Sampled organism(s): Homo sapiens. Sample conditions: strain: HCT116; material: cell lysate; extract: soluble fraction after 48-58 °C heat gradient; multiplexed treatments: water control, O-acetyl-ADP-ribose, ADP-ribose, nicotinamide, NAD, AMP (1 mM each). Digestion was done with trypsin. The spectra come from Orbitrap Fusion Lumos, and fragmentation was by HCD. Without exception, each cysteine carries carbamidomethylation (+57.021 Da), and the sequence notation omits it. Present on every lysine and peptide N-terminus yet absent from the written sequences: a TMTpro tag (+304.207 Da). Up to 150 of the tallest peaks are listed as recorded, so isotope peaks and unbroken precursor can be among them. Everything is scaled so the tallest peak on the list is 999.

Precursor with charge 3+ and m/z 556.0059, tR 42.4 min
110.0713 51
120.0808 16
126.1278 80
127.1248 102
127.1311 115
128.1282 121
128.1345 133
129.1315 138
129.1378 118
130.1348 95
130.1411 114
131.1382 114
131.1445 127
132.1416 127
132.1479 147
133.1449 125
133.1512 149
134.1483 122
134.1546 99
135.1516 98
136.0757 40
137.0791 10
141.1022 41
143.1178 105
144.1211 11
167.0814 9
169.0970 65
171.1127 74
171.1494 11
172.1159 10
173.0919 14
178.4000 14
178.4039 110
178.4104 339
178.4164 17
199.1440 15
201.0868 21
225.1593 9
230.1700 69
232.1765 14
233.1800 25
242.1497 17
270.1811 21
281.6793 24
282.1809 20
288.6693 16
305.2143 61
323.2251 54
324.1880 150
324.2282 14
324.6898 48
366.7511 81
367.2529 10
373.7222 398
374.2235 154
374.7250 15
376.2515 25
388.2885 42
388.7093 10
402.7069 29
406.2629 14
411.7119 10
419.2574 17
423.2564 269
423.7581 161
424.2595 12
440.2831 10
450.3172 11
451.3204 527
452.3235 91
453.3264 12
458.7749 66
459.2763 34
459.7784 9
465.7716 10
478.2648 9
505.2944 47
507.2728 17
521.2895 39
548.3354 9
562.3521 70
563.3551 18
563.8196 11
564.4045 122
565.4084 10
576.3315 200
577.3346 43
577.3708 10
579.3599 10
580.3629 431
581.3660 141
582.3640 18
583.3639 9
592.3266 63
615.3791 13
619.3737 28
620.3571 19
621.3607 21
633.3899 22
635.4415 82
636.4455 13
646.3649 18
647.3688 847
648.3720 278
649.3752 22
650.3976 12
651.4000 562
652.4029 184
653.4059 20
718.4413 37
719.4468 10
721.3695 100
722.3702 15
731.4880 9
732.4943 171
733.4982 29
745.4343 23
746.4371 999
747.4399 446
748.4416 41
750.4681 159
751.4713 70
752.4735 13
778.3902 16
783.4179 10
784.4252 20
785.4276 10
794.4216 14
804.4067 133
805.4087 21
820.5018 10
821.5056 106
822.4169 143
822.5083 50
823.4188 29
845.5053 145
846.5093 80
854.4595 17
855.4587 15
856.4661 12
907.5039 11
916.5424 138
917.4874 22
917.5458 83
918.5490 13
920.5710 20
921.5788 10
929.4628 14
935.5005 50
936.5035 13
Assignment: AEAAVVAVAEK 0.99
PTMs: only the fixed ones
Molecular formula: C62[13C]14H130N14[15N]4O22
Monoisotopic mass: 1664.9958 Da
Mass error: +0.0 ppm
Share of listed intensity explained: 69%
Source protein: Selenoprotein H (SELENOH, Q8IZQ5)
Organism: Homo sapiens
Residues the ladder does not order: none
Peak labels:
reporter ion 126.13
reporter ion 127.12
reporter ion 127.13
reporter ion 128.13
reporter ion 128.13
reporter ion 129.13
reporter ion 129.14
reporter ion 130.13
reporter ion 130.14
reporter ion 131.14
reporter ion 131.14
reporter ion 132.14
reporter ion 132.15
reporter ion 133.14
reporter ion 133.15
reporter ion 134.15
reporter ion 134.15
reporter ion 135.15
internal AV-CO 143.12
internal AV-CO iso1 144.12
internal AV 171.11
internal VV-CO 171.15
internal AV iso1 172.12
internal EA-CO 173.09
internal VV 199.14
internal EA 201.09
internal AAV 242.15
internal AVV 270.18
y2-H2O^2+ 281.68
tag ion 305.21
b1 376.25
y1 451.32
y1 iso1 452.32
y1 iso2 453.33
b2 505.29
a3 548.34
y2-H2O 562.35
y2-H2O iso1 563.36
b3 576.33
b3 iso1 577.33
y2 580.36
y2 iso1 581.37
y2 iso2 582.36
y2 iso3 583.36
a4 619.37
y3-H2O 633.39
b4 647.37
b4 iso1 648.37
b4 iso2 649.38
y3 651.40
y3 iso1 652.40
y3 iso2 653.41
a5 718.44
a5 iso1 719.45
b5 746.44
b5 iso1 747.44
b5 iso2 748.44
y4 750.47
y4 iso1 751.47
y4 iso2 752.47
y5 821.51
y5 iso1 822.51
b6 845.51
b6 iso1 846.51
b7 916.54
b7 iso1 917.55
b7 iso2 918.55
y6 920.57
y6 iso1 921.58